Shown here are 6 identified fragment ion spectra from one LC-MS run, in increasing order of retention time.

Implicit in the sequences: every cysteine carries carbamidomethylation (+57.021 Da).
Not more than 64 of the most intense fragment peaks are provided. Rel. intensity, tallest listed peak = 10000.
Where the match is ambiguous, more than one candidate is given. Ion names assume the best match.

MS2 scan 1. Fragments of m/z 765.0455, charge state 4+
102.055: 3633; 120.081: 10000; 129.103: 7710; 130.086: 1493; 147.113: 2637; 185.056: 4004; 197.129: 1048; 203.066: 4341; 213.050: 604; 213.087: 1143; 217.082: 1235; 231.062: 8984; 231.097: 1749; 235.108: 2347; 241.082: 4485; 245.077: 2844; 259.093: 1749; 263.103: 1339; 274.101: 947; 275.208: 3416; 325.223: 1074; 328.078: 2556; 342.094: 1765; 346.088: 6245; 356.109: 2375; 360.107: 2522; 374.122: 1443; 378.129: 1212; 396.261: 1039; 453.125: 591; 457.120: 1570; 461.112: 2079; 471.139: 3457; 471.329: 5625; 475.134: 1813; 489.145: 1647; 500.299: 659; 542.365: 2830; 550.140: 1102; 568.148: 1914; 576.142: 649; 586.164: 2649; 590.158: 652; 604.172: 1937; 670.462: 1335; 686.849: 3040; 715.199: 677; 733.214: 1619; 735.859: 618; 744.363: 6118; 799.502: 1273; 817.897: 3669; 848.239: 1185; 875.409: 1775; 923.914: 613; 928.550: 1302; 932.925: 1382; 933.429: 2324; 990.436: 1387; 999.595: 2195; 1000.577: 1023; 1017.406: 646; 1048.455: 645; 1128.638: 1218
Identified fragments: y1 +K = 147.113; y2 +K = 275.208; y4 +PV = 471.329; y5 +A = 542.365; y6 +K = 670.462; y7 +E = 799.502; y8 +E = 928.550; y9 +A = 999.595; y9++ = 500.299; y10 +E = 1128.638; y12++ +DE = 686.849; y13++ +D = 744.363; y14++ +F = 817.897; y15++ +D = 875.409; y16++ +D = 932.925; y17++ +D = 990.436; b2 +EE = 259.093; b3 +D = 374.122; b4 +D = 489.145; b5 +D = 604.172; b6 +E = 733.214; b7 +D = 848.239; y1-H2O = 129.103; y1-NH3 = 130.086; y13-NH3++ = 735.859; y16-H2O++ = 923.914; b2-H2O = 241.082; b3-H2O = 356.109; b4-H2O = 471.139; b5-H2O = 586.164; b6-H2O = 715.199; a1 = 102.055; a2 = 231.097; internal PV = 197.129; internal DD-CO = 203.066; internal ED-CO = 217.082; internal DD = 231.062; internal DF-CO = 235.108; internal ED = 245.077; internal DF = 263.103; internal PVK = 325.223; internal DDD = 346.088; internal DDF = 378.129; internal KAPV = 396.261; internal DDDD = 461.112; internal EDDD = 475.134; Imm-F = 120.081; y16++ 13C = 933.429
Putative peptide: EEDDDEDDDDDDFDDEEAEEKAPVKK
Reliability: very high
Mods: none
Formula: C122H177N29O63
Calculated monoisotopic mass: 3056.1538 Da
Order not shown by the fragments: D15-E16, P23-V24

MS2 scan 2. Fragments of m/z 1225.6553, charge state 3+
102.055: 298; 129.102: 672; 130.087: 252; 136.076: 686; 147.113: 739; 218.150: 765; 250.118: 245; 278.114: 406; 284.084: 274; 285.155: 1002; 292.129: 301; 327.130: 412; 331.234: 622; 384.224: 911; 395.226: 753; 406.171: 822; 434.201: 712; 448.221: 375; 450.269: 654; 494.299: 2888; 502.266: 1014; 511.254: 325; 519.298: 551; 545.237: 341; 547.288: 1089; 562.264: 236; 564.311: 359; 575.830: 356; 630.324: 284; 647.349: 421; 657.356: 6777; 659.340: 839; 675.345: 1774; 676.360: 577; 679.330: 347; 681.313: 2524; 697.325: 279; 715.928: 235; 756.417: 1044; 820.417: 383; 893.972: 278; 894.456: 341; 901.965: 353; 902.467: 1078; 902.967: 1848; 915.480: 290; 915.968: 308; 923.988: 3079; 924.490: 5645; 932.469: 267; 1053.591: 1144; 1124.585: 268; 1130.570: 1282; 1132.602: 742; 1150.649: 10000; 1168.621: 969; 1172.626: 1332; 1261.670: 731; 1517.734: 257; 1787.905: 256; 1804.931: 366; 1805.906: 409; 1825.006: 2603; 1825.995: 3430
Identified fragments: y1 +K = 147.113; y2 +A = 218.150; y3 +L = 331.234; y7 = 657.356; y8 +V = 756.417; y11 +PTV = 1053.591; y12 +P = 1150.649; y12++ = 575.830; y18 = 1825.006; y1-H2O = 129.102; y1-NH3 = 130.087; y13-NH3 = 1261.670; internal GIN = 285.155; internal PGGD = 327.130; internal VGIN = 384.224; internal PPTV = 395.226; internal NYQ = 406.171; internal GINY = 448.221; internal PPTVV = 494.299; internal PGGDLA = 511.254; Imm-Y = 136.076; y18 13C = 1825.995
Putative peptide: KRSIQFVDWCPTGFKVGINYQPPTVVPGGDLAK
Reliability: high
Mods: only the fixed ones
Formula: C169H260N44O46S
Calculated monoisotopic mass: 3673.9079 Da
Order not shown by the fragments: K1-K15, V16-Q21, P23-V25, P27-D30

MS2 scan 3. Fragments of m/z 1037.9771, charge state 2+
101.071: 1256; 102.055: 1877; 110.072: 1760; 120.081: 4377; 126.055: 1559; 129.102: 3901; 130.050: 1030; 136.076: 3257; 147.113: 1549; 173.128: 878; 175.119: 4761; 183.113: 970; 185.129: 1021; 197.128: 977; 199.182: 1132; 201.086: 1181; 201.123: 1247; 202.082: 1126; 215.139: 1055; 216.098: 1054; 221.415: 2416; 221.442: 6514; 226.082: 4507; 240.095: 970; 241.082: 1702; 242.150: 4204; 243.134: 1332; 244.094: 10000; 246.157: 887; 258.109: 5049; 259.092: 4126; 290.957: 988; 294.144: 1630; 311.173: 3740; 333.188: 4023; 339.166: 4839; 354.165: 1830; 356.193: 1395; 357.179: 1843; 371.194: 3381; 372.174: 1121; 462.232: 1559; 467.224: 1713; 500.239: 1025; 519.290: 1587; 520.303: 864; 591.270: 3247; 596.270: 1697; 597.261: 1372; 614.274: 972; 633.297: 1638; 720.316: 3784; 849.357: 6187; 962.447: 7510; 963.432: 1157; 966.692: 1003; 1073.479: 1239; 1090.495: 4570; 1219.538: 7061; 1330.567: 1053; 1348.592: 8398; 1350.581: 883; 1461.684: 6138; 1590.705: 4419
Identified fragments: y1 +R = 175.119; y2 +A = 246.157; y3 +S = 333.188; y4 +E = 462.232; y5 +E = 591.270; y6 +E = 720.316; y7 +E = 849.357; y8 +L = 962.447; y9 +Q = 1090.495; y10 +E = 1219.538; y11 +E = 1348.592; y12 +L = 1461.684; y13 +E = 1590.705; b2 +Q(deam)N = 244.094; b3 +I = 357.179; b5 +QE = 614.274; y9-NH3 = 1073.479; y11-H2O = 1330.567; b2-H2O = 226.082; b3-H2O = 339.166; b4-H2O = 467.224; b5-H2O = 596.270; b5-NH3 = 597.261; a1 = 102.055; a2 = 216.098; internal EL-CO = 215.139; internal EE-H2O = 241.082; internal IQ = 242.150; internal EL = 243.134; internal QE = 258.109; internal EE = 259.092; internal ELE-H2O = 354.165; internal NIQ = 356.193; internal IQE = 371.194; internal ELE = 372.174; internal QELE = 500.239; Imm-Q = 101.071
Putative peptide: Q(deam)NIQELEEQLEEEESAR
Reliability: high
Other contenders: QN(deam)IQELEEQLEEEESAR - very low
Too few site-determining ions to place the modification firmly.
Mods: deamidation on Q1
Formula: C84H135N23O38
Calculated monoisotopic mass: 2073.9338 Da
Order not shown by the fragments: Q1-N2

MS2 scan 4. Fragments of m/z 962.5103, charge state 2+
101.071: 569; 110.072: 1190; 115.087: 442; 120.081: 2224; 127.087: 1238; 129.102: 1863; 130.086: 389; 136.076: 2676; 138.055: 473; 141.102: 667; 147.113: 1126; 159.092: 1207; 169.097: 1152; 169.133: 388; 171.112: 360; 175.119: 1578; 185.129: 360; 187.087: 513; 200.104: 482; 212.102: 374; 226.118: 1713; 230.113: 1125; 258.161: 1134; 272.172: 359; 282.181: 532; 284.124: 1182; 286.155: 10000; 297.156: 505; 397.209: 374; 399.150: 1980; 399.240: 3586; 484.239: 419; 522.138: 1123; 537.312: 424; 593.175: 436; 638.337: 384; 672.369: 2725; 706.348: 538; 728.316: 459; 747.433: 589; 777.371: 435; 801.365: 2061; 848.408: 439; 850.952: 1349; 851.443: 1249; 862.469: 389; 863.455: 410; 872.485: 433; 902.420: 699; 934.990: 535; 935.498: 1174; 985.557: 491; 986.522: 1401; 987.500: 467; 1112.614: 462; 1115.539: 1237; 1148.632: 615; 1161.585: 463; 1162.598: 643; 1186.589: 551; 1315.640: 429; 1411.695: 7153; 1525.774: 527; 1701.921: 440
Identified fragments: y1 +R = 175.119; y6 = 672.369; y8 +WQ = 986.522; y9 +E = 1115.539; y10 +A = 1186.589; y12 +PQ = 1411.695; y12++ = 706.348; b2 +VW = 286.155; b3 +I = 399.240; a2 = 258.161; internal QA = 200.104; internal PQ = 226.118; internal PGE = 284.124; internal PQA = 297.156; Imm-Q = 101.071; Imm-W = 159.092
Putative peptide: VWILPQAEWQPGETLR via the M+1 peak
Reliability: high
Mods: none
Formula: C90H135N23O24
Calculated monoisotopic mass: 1922.0050 Da
Order not shown by the fragments: V1-W2, P5-Q6, W9-Q10, P11-L15

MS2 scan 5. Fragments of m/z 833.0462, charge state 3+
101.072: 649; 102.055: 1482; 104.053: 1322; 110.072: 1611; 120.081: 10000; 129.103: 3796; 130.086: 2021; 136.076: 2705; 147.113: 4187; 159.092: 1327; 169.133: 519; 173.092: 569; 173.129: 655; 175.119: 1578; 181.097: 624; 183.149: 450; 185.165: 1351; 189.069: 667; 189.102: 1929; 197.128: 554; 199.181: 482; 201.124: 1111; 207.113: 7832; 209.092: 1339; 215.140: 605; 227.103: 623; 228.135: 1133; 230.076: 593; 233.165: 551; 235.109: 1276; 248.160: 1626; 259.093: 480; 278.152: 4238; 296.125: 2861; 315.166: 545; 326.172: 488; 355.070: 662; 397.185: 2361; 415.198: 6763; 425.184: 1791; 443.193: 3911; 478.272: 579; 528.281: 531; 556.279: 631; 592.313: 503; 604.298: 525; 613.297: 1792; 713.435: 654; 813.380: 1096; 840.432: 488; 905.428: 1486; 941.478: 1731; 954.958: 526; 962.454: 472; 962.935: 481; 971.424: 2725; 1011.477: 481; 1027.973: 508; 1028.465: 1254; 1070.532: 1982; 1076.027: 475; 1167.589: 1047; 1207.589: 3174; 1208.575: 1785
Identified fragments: y1 +K = 147.113; y2 +M = 278.152; y4 +SI = 478.272; y5 +N = 592.313; y7 +TF = 840.432; y8 +T = 941.478; y9 +E = 1070.532; y10 +H = 1207.589; y10++ = 604.298; y17++ = 971.424; y18++ +L = 1027.973; b2 +(pyro)-QP = 209.092; b3 +S = 296.125; b4 +F = 443.193; b5 +L = 556.279; b6 +G = 613.297; y1-H2O = 129.103; y1-NH3 = 130.086; b4-H2O = 425.184; a2 = 181.097; a4 = 415.198; a5 = 528.281; internal SI-CO = 173.129; internal GM = 189.069; internal SI = 201.124; internal SF-CO = 207.113; internal SF = 235.109; internal NSI = 315.166; Imm-Q = 101.072; Imm-E = 102.055; Imm-M = 104.053; Imm-H = 110.072; Imm-F = 120.081
Putative peptide: (pyro)-QPSFLGMESCGIHETTFNSIMK
Reliability: very high
Mods: cyclisation to pyroglutamate on the N-terminus
Formula: C108H165N27O35S3
Calculated monoisotopic mass: 2496.1124 Da
Order not shown by the fragments: Q1-P2, M7-I12, T16-F17, S19-I20

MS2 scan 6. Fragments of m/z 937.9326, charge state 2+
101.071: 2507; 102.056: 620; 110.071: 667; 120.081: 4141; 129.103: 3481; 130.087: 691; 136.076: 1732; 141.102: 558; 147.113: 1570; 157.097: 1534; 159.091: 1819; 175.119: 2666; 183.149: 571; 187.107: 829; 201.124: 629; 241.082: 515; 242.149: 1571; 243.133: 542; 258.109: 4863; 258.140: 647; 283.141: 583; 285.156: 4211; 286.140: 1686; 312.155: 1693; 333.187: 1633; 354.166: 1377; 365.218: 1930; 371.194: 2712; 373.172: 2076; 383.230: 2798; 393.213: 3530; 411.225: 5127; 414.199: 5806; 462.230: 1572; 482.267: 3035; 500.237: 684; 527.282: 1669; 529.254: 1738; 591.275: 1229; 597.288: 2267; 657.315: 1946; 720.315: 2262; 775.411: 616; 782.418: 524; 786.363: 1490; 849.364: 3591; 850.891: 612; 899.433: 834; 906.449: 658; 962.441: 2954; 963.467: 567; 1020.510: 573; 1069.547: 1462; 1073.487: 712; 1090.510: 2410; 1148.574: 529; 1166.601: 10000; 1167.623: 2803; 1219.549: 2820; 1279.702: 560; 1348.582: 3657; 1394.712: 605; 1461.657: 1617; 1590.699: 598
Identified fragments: y1 +R = 175.119; y3 +SA = 333.187; y4 +E = 462.230; y5 +E = 591.275; y6 +E = 720.315; y7 +E = 849.364; y8 +L = 962.441; y9 +Q = 1090.510; y10 +E = 1219.549; y11 +E = 1348.582; y12 +L = 1461.657; y13 +E = 1590.699; b1 +(carb)-I = 157.097; b2 +Q = 285.156; b3 +E = 414.199; b4 +L = 527.282; y9-NH3 = 1073.487; y14-H2O++ = 850.891; a1 = 129.103; internal QEL = 371.194; internal QELE = 500.237; Imm-Q = 101.071; Imm-E = 102.056
Putative peptide: (carb)-IQELEEQLEEEESAR
Reliability: very high
Mods: carbamylation on the N-terminus
Formula: C76H123N21O34
Calculated monoisotopic mass: 1873.8541 Da
Order not shown by the fragments: S13-A14

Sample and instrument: The sample was taken from Homo sapiens. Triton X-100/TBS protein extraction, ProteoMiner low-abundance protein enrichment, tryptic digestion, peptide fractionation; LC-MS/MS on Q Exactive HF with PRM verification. Experimental condition: material: kidney tissue; method: LC-MS/MS, Q Exactive HF. Fragmentation by HCD.